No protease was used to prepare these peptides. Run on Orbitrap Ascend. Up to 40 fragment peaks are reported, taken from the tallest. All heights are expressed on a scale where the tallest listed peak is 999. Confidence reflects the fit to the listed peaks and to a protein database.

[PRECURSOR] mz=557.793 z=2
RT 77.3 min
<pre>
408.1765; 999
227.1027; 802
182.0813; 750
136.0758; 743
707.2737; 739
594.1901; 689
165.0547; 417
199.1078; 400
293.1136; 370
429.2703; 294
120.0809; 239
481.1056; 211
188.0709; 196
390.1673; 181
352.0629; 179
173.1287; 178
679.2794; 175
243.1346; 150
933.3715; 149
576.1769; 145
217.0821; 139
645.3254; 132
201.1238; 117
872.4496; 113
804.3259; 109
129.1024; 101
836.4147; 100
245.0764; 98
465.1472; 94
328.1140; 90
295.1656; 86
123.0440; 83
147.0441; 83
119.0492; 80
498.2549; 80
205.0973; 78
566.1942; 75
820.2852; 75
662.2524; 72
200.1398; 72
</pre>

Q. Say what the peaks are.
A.
ion	m/z
y1	182.0813
y4	498.2549
y5	645.3254
y7	872.4496
b2	243.1346
imm. F	120.0809
imm. Y	136.0758

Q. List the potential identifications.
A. LENIFTKSY [0.99]

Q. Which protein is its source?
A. Interferon-related developmental regulator 1 (IFRD1, O00458), residues 215 to 223.

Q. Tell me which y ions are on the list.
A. y1, y4, y5 and y7.

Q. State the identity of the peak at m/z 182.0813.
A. The identity of the m/z 182.0813 peak is y1: the last residue (Y), charge 1+.

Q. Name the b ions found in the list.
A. b2.